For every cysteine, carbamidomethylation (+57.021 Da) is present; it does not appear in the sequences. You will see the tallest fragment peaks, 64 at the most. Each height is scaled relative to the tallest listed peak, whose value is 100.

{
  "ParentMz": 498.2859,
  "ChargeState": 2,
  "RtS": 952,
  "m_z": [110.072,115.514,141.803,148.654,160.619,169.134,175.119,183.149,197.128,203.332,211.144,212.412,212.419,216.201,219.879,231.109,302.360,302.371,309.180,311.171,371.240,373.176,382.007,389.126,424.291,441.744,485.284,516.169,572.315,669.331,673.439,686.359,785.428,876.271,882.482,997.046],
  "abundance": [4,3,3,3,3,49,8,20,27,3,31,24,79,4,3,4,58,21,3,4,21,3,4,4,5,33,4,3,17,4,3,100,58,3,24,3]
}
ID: LPVNSNPVR
How sure: 99%
Modified residues: none
Elemental formula: C43H74N14O13
Theoretical neutral mass: 994.5560 Da
Precursor mass error: +1.3 ppm
Explained intensity: 62%
From protein: Small ribosomal subunit protein uS14 (rpsN, Q5ZYN0)
Organism: Legionella pneumophila
Neutral mass: 994.557 Da
Order not shown by the fragments: P7-V8
Fragment matches:
internal PV-CO	169.134
y1	175.119
a2	183.149
internal PV	197.128
b2	211.144
internal PVN	311.171
y3	371.240
y8 2+	441.744
y4	485.284
y5	572.315
y6-NH3	669.331
y6	686.359
y7	785.428
y8	882.482

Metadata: The sample is from Legionella pneumophila. The proteins underwent trypsin digestion. MS2 spectra: HCD, acquired on Q Exactive.